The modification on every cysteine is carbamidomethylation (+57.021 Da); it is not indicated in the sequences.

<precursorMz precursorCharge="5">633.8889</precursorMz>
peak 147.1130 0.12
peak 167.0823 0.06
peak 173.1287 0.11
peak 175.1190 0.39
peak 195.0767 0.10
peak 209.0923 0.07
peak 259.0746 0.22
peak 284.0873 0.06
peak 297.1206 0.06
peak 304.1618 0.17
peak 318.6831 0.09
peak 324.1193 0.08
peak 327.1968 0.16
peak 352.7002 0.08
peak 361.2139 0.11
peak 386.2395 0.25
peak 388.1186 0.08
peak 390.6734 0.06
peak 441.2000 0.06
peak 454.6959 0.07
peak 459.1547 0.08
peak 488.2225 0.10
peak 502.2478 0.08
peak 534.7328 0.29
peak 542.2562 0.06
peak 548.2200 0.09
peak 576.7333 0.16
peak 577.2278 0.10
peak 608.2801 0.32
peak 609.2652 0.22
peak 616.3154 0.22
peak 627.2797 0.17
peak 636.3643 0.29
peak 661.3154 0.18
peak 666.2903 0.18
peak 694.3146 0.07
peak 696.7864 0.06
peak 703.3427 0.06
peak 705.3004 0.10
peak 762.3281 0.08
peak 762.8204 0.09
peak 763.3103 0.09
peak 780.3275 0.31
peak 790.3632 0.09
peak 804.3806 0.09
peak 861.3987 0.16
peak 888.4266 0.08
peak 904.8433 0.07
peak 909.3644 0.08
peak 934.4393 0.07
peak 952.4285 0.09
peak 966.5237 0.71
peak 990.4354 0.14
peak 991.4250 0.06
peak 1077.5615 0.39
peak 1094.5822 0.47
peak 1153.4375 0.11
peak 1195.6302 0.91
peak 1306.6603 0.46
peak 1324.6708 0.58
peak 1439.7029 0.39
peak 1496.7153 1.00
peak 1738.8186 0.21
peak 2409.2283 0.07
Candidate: [+42.0106]-MDQPLQNGQEDRPLGGGDGHQPAANNHNR
Reliability: fairly high, 90%
Not ruled out: -
PTMs: acetylation on the N-terminus
Calculated monoisotopic mass: 3164.4191 Da
Precursor error: -3.5 ppm
Explained intensity: 21%
From protein: Brain expressed X-linked 3 (Bex3, G3HXC0)
Protein positions: 11-39
Neutral mass: 3164.408 Da
Order not shown by the fragments: D2-L5, N7-D11, R12-G15, G17-D18, G19-N28
Fragment ions: y28^2+ (1496.7153); y1 (175.1190); y11^2+ (608.2801); b5-H2O (609.2652); b5 (627.2797); b15^2+ (861.3987); y23^3+ (804.3806); b8-NH3 (909.3644); y13^2+ (694.3146); y18^2+ (934.4393)

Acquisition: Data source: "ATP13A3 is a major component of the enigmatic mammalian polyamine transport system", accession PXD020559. Sample source (organism): Cricetulus griseus. Recorded for this sample: strain: CHO cells; material: cells; extract: membrane fraction. Protein cleavage by trypsin. Data acquired on Q Exactive HF. Charge deconvolution was applied to those fragments whose charge was readable.